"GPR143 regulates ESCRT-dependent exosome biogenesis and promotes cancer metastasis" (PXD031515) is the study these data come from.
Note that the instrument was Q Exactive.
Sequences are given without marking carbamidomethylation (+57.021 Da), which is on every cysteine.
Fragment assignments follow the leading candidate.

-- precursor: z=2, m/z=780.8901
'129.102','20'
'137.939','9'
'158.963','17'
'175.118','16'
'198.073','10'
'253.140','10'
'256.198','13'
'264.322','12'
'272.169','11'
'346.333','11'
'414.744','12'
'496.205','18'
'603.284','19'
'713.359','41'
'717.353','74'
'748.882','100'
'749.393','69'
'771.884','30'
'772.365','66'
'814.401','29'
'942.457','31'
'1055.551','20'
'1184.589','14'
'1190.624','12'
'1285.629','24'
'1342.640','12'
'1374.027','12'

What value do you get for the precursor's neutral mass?
1559.766 Da [(m/z − 1.00728) × 2].

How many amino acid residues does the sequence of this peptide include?
13 residues long.

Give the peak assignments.
175.118: y1, 272.169: y2, 713.359: y6, 814.401: y7, 942.457: y8, 1055.551: y9, 1184.589: y10, 1285.629: y11, 748.882: p-CH4SO++, 771.884: p-H2O++, 772.365: p-NH3++, 749.393: p-CH4SO++ iso1

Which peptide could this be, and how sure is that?
- KM[Oxidation]TEIQTPENTPR - 0.99

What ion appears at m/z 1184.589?
The peak at m/z 1184.589 is the ion y10, which here means the last 10 residues (EIQTPENTPR), charge 1+.

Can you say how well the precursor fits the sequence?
+2.7 ppm, based on a calculated m/z of 780.8880.